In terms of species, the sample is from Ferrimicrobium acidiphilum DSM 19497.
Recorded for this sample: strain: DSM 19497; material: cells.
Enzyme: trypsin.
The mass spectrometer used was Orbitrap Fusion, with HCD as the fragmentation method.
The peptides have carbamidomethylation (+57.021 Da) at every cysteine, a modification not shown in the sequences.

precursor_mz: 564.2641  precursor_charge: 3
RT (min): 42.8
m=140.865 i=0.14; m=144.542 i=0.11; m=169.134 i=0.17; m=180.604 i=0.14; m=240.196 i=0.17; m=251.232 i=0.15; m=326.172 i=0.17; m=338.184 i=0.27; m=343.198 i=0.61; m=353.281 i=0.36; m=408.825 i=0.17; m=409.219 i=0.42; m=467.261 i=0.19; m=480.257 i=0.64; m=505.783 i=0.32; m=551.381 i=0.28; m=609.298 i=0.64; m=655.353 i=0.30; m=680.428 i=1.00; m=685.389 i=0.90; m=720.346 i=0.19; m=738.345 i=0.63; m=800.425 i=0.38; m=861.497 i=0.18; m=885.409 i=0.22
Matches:
* LMDELGFFEEAAYR (fairly high)
Modified residues: none | Molecular formula: C77H111N17O24S | Theoretical neutral mass: 1689.7709 Da | Precursor error: -0.2 ppm | Share of listed intensity explained: 32% | Cleavages seen: 6 of 13 | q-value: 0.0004 | Protein: DUF885 domain-containing protein (FEAC_05090, A0A0D8FX93) | Protein positions: 417-430 | Organism: Ferrimicrobium acidiphilum | Precursor neutral mass: 1689.770 Da
Peaks accounted for: y2 (338.184), y3 (409.219), y4 (480.257), y5 (609.298), y6 (738.345), y7 (885.409)